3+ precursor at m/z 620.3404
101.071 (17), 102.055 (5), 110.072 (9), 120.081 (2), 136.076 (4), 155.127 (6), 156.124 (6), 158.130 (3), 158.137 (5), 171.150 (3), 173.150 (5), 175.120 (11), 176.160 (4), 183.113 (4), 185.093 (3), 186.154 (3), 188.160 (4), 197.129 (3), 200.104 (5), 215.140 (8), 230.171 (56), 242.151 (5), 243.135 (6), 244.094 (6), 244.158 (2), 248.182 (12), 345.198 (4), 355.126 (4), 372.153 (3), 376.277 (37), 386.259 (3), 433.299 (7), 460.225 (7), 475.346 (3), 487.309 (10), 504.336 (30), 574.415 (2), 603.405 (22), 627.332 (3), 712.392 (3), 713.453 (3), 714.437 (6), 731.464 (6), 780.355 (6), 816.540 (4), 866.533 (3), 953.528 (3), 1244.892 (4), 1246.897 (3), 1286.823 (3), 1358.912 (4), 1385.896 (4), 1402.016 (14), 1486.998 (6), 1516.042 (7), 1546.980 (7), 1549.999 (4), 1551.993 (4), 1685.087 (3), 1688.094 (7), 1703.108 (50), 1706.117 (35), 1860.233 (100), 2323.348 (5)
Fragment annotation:
- intact tag, 230.171
- y1, 376.277
- y2, 504.336
- y3, 603.405
- immonium Q, 101.071
- y2-NH3, 487.309
- a2, 215.140
- y4-NH3, 714.437
- y4, 731.464
- b2, 243.135
- immonium E, 102.055
- QDQ internal, 372.153
- y4-H2O, 713.453
- y2-NH3^2, 244.158
Leading candidate: LEQDQTTAQLQVQK[+229.1629]
Probability: 90%
Elemental formula: C76[13C]4H136N21[15N]O28; Calculated monoisotopic mass: 1857.9999 Da; Precursor error: -0.3 ppm; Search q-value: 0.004; Neutral mass: 1857.999 Da

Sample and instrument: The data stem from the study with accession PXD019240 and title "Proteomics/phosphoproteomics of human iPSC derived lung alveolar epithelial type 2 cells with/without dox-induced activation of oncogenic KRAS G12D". Sample origin: Homo sapiens. Sample conditions: strain: iPSC line with NKX2-1 GFP and SFTPC tdTomato reporters; material: iPSC-derived alveolar epithelial type 2 cells; genotype: doxycycline-inducible KRAS G12D in AAVS1; extract: whole proteome; tmt mix: doxycycline vs vehicle. The proteins underwent trypsin digestion. These spectra were measured on Q Exactive HF-X. Charge deconvolution was applied to those fragments whose charge was readable.